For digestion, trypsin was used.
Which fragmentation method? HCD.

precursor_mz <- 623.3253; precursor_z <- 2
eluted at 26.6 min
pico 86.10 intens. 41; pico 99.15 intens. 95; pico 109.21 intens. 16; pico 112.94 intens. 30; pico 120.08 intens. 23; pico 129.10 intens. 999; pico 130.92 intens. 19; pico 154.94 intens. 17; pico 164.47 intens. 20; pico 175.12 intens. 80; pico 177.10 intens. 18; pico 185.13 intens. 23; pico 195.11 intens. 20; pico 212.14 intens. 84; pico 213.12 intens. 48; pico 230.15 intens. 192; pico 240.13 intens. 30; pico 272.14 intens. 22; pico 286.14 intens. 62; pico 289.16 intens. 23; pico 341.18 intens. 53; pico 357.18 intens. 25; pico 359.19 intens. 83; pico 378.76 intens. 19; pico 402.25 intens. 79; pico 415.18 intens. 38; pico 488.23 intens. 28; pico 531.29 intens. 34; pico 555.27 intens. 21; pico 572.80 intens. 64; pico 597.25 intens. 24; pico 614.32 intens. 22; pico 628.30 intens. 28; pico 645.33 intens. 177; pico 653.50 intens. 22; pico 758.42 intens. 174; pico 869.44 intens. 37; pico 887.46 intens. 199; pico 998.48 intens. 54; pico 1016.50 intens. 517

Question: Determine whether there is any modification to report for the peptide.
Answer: No, there is none to report.

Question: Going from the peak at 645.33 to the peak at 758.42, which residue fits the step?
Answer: A gap of 113.09 fits leucine or isoleucine (L/I), residue mass 113.08.

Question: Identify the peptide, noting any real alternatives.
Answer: TKEEINELNR
Probability: 99%
Other candidates: -

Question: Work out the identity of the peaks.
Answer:
- y1, 175.12
- y2, 289.16
- y3, 402.25
- y4, 531.29
- y5, 645.33
- y6, 758.42
- y7, 887.46
- y8, 1016.50
- y9++, 572.80
- b2, 230.15
- b3, 359.19
- b4, 488.23
- y2-NH3, 272.14
- y5-NH3, 628.30
- y7-H2O, 869.44
- y8-H2O, 998.48
- b2-H2O, 212.14
- b2-NH3, 213.12
- b3-H2O, 341.18
- precursor-H2O++, 614.32
- int(EIN), 357.18
- immonium L/I, 86.10

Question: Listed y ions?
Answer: y1, y2, y3, y4, y5, y6, y7, y8 and y9.

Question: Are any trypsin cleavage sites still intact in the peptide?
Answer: The peptide has 1, after K2.